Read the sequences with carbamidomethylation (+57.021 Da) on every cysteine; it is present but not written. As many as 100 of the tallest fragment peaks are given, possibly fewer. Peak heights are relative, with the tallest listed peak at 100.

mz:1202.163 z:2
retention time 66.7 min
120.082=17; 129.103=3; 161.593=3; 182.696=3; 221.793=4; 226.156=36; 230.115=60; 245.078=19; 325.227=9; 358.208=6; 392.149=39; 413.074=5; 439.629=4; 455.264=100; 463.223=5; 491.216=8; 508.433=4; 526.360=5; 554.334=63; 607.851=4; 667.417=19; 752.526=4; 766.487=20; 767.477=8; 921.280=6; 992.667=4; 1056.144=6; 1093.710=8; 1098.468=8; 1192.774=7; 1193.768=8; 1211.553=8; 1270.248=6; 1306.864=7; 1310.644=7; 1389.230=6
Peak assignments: 230.115 = y2, 358.208 = y3, 455.264 = y4, 554.334 = y5, 667.417 = y6, 766.487 = y7, 1093.710 = y10, 1192.774 = y11, 245.078 = b2, 392.149 = b3, 491.216 = b4, 1098.468 = b9, 1211.553 = b10, 463.223 = a4, 226.156 = int. PK, 325.227 = int. VPK, 120.082 = Imm-F, 1193.768 = y11 isotope
Call: EDFVLDSEYLVTLLVIVPKPN
Assignment confidence: firm
Alternative assignments: none found
Mods: none | Monoisotopic mass: 2402.2985 Da | Matched intensity: 83% | Bonds covered: 12 of 20 | Organism: Homo sapiens

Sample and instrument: The biological material was derived from Homo sapiens. The technique used to fragment the peptides was HCD.